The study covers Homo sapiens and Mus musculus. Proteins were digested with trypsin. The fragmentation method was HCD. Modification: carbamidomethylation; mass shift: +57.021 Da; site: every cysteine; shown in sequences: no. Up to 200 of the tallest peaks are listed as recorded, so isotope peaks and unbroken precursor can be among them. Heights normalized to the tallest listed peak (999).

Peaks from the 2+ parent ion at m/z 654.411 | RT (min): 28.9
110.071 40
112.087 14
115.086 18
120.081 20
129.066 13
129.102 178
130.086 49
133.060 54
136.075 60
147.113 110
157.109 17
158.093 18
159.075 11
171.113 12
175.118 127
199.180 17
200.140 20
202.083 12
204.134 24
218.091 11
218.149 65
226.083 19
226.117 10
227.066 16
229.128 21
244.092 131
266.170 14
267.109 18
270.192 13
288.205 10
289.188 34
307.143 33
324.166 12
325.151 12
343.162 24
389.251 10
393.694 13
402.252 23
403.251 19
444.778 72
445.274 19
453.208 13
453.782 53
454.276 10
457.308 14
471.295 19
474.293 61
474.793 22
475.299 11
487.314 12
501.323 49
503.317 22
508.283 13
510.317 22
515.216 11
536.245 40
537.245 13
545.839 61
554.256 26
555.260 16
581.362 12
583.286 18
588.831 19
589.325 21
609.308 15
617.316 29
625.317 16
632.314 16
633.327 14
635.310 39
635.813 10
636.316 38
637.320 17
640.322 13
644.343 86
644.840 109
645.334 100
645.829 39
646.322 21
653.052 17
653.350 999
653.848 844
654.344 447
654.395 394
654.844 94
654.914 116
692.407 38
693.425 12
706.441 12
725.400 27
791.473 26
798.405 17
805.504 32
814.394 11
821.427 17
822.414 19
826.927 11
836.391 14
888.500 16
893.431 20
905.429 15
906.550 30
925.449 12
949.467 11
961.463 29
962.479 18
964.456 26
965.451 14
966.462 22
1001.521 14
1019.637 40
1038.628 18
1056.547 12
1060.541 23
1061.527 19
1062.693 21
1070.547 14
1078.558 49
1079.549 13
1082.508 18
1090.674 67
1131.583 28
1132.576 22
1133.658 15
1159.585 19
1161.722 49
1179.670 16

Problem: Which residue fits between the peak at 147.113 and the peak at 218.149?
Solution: The interval measures 71.036 and matches alanine (A), residue mass 71.037.

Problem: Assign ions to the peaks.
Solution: 147.113 -> y1; 218.149 -> y2; 289.188 -> y3; 503.317 -> y5; 1038.628 -> y10; 270.192 -> b2; 706.441 -> b6; 805.504 -> b7; 906.550 -> b8; 453.782 -> b8^2; 1019.637 -> b9; 510.317 -> b9^2; 1090.674 -> b10; 545.839 -> b10^2; 1161.722 -> b11; 581.362 -> b11^2; 129.102 -> y1-H2O; 130.086 -> y1-NH3; 200.140 -> y2-H2O; 444.778 -> b8-H2O^2; 501.323 -> b9-H2O^2; 110.071 -> immonium H; 112.087 -> immonium R-NH3

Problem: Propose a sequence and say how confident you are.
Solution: LRHLSVVTLAAK (very strong)

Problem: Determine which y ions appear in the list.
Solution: y1, y2, y3, y5 and y10.